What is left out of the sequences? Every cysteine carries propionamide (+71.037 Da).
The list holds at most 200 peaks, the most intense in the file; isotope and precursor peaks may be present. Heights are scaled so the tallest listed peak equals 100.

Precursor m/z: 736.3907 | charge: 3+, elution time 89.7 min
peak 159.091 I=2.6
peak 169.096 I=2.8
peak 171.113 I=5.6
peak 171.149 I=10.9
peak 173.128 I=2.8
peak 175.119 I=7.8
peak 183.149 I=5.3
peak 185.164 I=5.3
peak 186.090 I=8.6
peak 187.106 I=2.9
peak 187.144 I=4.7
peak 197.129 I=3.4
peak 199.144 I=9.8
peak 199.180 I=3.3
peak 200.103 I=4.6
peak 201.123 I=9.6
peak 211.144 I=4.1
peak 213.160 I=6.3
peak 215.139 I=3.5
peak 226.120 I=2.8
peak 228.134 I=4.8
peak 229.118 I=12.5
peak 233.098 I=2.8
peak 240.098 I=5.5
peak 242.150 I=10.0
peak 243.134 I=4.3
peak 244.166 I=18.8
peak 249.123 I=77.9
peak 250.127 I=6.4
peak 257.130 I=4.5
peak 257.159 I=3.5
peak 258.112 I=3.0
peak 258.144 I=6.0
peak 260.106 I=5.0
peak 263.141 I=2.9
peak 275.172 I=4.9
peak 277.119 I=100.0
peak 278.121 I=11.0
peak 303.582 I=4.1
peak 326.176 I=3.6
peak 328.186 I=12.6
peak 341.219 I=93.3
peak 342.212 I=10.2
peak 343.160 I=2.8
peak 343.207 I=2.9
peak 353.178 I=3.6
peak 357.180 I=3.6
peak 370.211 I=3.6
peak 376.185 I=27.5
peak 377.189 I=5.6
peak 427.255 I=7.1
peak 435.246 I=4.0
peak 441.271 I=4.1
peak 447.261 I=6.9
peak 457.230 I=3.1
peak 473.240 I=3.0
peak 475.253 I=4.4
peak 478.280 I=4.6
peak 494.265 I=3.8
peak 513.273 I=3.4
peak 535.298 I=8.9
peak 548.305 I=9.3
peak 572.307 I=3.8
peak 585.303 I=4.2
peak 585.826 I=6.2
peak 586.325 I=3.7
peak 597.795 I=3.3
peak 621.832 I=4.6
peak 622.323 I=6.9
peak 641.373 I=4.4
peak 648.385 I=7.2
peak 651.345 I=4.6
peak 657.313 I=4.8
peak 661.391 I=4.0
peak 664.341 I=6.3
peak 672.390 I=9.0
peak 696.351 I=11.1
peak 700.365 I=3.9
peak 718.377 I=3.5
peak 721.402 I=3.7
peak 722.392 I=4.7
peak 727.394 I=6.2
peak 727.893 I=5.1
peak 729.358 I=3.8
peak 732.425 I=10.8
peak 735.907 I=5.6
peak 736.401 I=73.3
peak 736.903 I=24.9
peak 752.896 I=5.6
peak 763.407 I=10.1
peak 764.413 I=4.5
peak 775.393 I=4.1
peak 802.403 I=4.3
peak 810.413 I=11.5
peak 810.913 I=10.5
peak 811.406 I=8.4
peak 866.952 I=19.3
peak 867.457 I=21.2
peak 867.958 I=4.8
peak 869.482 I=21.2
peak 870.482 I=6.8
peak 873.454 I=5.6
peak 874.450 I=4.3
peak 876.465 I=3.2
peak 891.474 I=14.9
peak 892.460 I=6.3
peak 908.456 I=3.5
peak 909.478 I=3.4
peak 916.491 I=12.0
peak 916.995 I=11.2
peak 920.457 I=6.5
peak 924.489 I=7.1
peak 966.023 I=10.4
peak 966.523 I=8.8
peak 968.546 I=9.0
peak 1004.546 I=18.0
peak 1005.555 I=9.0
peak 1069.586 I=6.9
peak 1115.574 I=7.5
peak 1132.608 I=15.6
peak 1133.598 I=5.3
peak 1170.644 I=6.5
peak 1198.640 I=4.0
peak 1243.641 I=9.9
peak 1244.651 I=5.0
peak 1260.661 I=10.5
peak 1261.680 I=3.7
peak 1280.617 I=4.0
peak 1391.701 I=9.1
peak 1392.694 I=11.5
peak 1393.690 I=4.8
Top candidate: FEVVLDLMQQLQDLGHPPK
Estimated probability: 99%
Formula: C100H159N25O29S; Share of listed intensity explained: 62%; Protein: Peroxisomal biogenesis factor 19 (PEX19, Q3SZD1); Observed mass: 2206.150 Da
Fragment assignments:
244.166	y2
341.219	y3
171.113	y3^2+
478.280	y4
535.298	y5
648.385	y6
763.407	y7
891.474	y8
1004.546	y9
1132.608	y10
1260.661	y11
1391.701	y12
696.351	y12^2+
752.896	y13^2+
810.413	y14^2+
866.952	y15^2+
916.491	y16^2+
966.023	y17^2+
277.119	b2
376.185	b3
475.253	b4
873.454	y8-18
494.265	y9-17^2+
1115.574	y10-17
1243.641	y11-17
621.832	y11-18^2+
622.323	y11-17^2+
249.123	a2
447.261	a4
171.149	internal VV-28
185.164	internal VL-28
199.144	internal VV
201.123	internal EV-28
213.160	internal VL
229.118	internal EV
242.150	internal QL
260.106	internal MQ
328.186	internal EVV
427.255	internal VVLD
441.271	internal EVVL
473.240	internal LDLM
250.127	a2 isotope
278.121	b2 isotope
377.189	b3 isotope
764.413	y7 isotope
810.913	y14^2+ isotope
867.457	y15^2+ isotope
867.958	y15^2+ 2nd isotope
874.450	y8-18 isotope
916.995	y16^2+ isotope
966.523	y17^2+ isotope
1005.555	y9 isotope
1244.651	y11-17 isotope
1392.694	y12 isotope
1393.690	y12 2nd isotope

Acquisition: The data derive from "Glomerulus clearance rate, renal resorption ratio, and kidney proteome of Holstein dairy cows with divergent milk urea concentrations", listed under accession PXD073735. The biological material was derived from Bos taurus. Conditions of this sample: strain: German Holstein; material: kidney cortex and medulla; medium: total mixed ration, 15% crude protein. Enzyme: trypsin. The experiment used Q Exactive HF as its mass spectrometer.